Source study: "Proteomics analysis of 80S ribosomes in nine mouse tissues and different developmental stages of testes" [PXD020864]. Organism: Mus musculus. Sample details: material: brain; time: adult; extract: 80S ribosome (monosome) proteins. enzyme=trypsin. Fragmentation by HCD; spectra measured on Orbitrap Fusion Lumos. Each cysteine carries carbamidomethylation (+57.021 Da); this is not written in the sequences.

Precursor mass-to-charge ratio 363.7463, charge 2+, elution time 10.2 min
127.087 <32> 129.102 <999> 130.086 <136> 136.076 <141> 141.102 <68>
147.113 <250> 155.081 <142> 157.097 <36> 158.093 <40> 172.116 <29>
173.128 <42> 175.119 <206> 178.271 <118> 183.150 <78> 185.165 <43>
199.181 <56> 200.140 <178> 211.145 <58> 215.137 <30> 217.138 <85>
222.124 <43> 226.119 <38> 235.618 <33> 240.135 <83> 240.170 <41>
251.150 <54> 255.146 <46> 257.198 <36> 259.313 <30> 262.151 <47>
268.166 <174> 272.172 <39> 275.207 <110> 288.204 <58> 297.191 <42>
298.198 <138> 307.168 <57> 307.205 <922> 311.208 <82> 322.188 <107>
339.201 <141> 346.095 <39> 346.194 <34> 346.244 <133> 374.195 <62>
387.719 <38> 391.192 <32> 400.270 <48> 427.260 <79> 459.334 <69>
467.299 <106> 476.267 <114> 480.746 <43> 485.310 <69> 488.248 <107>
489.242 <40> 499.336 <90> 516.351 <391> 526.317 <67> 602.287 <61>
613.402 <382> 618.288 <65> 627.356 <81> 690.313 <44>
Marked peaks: 147.113 is y1, 275.207 is y2, 346.244 is y3, 459.334 is y4, 516.351 is y5, 613.402 is y6, 307.205 is y6++, 211.145 is b2, 268.166 is b3, 129.102 is y1-H2O, 130.086 is y1-NH3, 257.198 is y2-H2O, 183.150 is a2, 240.170 is a3, 339.201 is int(PGIA), 467.299 is int(PGIAK)
Interpretation: LPGIAKK
Confidence: 0.99
Mods: none | Chemical formula: C34H63N9O8 | Mass error: -2.6 ppm | Cleavages seen: 6 of 6 | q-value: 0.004 | Protein: Reticulon-3 (Rtn3, Q9ES97) | Residues: 955-961 | Species: Mus musculus | Residues whose order the peaks leave open: none